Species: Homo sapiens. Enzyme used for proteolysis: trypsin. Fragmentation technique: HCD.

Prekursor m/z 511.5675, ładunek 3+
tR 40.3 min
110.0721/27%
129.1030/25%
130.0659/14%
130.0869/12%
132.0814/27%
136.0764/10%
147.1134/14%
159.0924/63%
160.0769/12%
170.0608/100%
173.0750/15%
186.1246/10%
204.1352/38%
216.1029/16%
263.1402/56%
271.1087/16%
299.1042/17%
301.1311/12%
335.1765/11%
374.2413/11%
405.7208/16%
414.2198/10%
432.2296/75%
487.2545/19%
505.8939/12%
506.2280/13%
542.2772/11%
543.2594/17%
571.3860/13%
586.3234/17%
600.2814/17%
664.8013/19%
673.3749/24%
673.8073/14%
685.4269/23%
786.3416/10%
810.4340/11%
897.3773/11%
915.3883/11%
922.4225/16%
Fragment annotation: 147.1134 y1+, 204.1352 y2+, 335.1765 y3+, 432.2296 y4+, 673.3749 y6+, 810.4340 y7+, 405.7208 y7++, 487.2545 y8++, 673.8073 y11++, 129.1030 y1-H2O+, 130.0869 y1-NH3+, 186.1246 y2-H2O+, 414.2198 y4-H2O+, 543.2594 y5-NH3+, 600.2814 y10-H2O++, 664.8013 y11-H2O++, 505.8939 parent-NH3+++, 301.1311 internal YH, 542.2772 internal YHLQ, 110.0721 imm(H), 136.0764 imm(Y), 159.0924 imm(W), 506.2280 parent-NH3+++ isotope
Match: WEQ(deam)DYHLQPMGK (0.99)
Molecular formula: C69H97N17O21S
Precursor mass error: +2.7 ppm
Share of listed intensity explained: 55%
Backbone bonds with an ion: 8 of 11
Protein match: Anoctamin-6 (ANO6, Q4KMQ2)
Stretches of unproven order: E2-D4, L7-Q8